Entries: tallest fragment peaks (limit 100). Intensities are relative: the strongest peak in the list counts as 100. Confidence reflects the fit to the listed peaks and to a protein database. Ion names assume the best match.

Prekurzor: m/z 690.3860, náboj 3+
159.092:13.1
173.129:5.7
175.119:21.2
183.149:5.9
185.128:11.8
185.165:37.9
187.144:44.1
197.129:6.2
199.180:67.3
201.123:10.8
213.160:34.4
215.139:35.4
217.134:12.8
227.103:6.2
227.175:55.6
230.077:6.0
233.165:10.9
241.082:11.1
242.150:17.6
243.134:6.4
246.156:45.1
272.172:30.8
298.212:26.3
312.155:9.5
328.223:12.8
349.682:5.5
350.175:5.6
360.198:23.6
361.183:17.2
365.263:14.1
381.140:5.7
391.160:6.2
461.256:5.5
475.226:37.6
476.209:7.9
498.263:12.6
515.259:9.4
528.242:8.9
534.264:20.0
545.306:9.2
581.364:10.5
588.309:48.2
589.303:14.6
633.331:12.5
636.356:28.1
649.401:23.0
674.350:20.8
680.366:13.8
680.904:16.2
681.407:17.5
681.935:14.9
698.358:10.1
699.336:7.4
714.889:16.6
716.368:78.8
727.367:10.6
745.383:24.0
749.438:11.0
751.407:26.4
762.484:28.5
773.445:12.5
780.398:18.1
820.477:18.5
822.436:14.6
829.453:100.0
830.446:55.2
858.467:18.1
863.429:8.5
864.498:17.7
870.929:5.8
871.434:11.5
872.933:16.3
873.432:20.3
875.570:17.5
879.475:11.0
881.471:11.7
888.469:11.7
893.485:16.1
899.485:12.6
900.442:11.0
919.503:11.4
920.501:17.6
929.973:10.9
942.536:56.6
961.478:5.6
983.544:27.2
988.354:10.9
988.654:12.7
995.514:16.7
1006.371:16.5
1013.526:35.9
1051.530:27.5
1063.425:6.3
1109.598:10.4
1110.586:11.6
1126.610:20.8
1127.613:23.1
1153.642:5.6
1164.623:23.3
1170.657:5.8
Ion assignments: 175.119 (y1), 246.156 (y2), 360.198 (y3), 475.226 (y4), 588.309 (y5), 716.368 (y6), 829.453 (y7), 942.536 (y8), 227.175 (b2), 328.223 (b3), 899.485 (b9), 1013.526 (b10), 1126.610 (b11), 698.358 (y6-H2O), 699.336 (y6-NH3), 349.682 (y6-H2O^2+), 350.175 (y6-NH3^2+), 581.364 (b6-H2O), 881.471 (b9-H2O), 995.514 (b10-H2O), 199.180 (a2), 1127.613 (b11 iso1)
Proposed sequence: ILTATVDNANILLQIDNAR with an M+1 precursor [0.90]
Elemental formula: C89H154N26O30
Theoretical neutral mass: 2067.1324 Da
Share of listed intensity explained: 37%
Bonds covered: 12 of 18
Source protein: Keratin, type I cytoskeletal 17 (KRT17, Q04695)
Position in protein: 145-163
Neutral mass: 2068.136 Da (M+1 peak)
Stretches of unproven order: A4-A9

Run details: Sample from Homo sapiens. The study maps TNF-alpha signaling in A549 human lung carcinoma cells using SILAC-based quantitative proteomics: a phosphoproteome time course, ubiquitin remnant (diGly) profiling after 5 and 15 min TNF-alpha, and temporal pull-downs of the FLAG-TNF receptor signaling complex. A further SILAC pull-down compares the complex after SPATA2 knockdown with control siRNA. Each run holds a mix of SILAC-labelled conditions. Recorded for this sample: strain: A549; material: cells; treatment: TNF-alpha; extract: FLAG-TNF receptor complex pull-down, in-gel digestion; method: SILAC labelling; fraction: 2. Digested with trypsin. Precursors were fragmented using HCD.